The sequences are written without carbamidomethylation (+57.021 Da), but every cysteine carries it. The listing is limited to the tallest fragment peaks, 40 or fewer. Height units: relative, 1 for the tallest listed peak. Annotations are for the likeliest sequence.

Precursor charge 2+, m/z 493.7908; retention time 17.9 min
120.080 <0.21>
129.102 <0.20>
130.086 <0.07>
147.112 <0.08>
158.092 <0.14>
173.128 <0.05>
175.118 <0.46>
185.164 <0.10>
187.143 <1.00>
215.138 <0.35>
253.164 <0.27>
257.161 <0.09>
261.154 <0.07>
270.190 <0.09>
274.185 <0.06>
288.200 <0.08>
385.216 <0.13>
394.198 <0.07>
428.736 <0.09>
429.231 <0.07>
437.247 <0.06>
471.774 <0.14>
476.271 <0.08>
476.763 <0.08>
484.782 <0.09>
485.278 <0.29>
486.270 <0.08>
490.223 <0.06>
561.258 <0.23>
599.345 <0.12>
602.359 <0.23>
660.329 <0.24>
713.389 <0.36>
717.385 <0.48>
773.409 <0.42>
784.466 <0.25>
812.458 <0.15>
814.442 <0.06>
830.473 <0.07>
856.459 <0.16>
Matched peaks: 175.12 = y1, 274.19 = y2, 602.36 = y5, 717.39 = y6, 437.25 = y7++, 270.19 = b2, 385.22 = b3, 486.27 = b4, 599.35 = b5, 713.39 = b6, 812.46 = b7, 158.09 = y1-NH3, 257.16 = y2-NH3, 856.46 = y7-NH3, 428.74 = y7-NH3++, 253.16 = b2-NH3, 784.47 = a7, 484.78 = precursor-H2O++, 485.28 = precursor-NH3++, 187.14 = int. TL-CO, 215.14 = int. TL
Match: LRDTLNVR 0.99
Mods: none
Formula: C41H75N15O13
Precursor error: +0.2 ppm
Share of listed intensity explained: 67%
Bonds covered: 7 of 7
Organism: Caenorhabditis elegans
Measured neutral mass: 985.567 Da

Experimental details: The sample material stems from Caenorhabditis elegans. Conditions of this sample: material: embryos; treatment: heat stress (26 °C); extract: GFP-Trap immunoprecipitation. Digested with trypsin. Note that the data were acquired on Orbitrap Exploris 480 with HCD fragmentation.